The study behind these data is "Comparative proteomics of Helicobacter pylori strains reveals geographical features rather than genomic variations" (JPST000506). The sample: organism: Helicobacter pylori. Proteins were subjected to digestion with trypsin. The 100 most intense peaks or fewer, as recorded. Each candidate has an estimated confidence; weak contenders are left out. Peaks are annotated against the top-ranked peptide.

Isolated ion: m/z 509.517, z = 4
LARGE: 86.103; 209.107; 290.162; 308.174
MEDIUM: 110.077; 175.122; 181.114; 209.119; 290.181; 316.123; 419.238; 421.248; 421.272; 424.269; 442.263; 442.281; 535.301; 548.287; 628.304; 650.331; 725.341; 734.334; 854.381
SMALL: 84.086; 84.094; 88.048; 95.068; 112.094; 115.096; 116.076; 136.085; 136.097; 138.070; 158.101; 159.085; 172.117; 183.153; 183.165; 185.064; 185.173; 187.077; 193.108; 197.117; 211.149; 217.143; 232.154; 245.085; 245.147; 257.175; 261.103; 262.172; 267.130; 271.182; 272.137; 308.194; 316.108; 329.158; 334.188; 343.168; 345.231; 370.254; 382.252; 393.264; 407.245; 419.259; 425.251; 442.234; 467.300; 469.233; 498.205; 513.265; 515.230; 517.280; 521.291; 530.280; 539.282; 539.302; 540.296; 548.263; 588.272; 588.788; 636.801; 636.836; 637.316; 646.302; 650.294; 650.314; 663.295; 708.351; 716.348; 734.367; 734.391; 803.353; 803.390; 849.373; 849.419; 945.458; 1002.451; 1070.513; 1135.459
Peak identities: 175.122 (y1 +R); 419.238 (y3 +ML); 548.287 (y4 +E); 663.295 (y5 +D); 734.334 (y6 +A); 849.373 (y7 +N(+0.98)); 636.836 (y11²⁺); 209.107 (b2 +HA); 308.174 (b3 +V); 421.248 (b4 +I); 535.301 (b5 +N); 650.331 (b6 +D); 271.182 (y2-NH3); 136.097 (y2-NH3²⁺); 530.280 (y4-H2O); 646.302 (y5-NH3); 716.348 (y6-H2O); 628.304 (y11-NH3²⁺); 290.162 (b3-H2O); 517.280 (b5-H2O); 181.114 (a2); 393.264 (a4); 329.158 (GRN(+0.98) internal); 343.168 (IND internal); 424.269 (PLGR internal); 442.234 (VIND internal); 539.302 (PLGRN(+0.98) internal); 540.296 (PLGRN(+0.98) internal+i)
Peptide matches:
- HAVINDLPLGRN(+0.98)ADEMLR, fairly confident
- HAVINDLPLGRNADEMLR at M+1, doubtful
Mods: deamidation on N12 | Intensity explained: 43% | Bonds covered: 12 of 17 | Protein: Alkyl hydroperoxide reductase C (ahpC, P21762) | Species: Helicobacter pylori | Measured neutral mass: 2034.039 Da | Order not shown by the fragments: H1-A2, P8-R11, M16-L17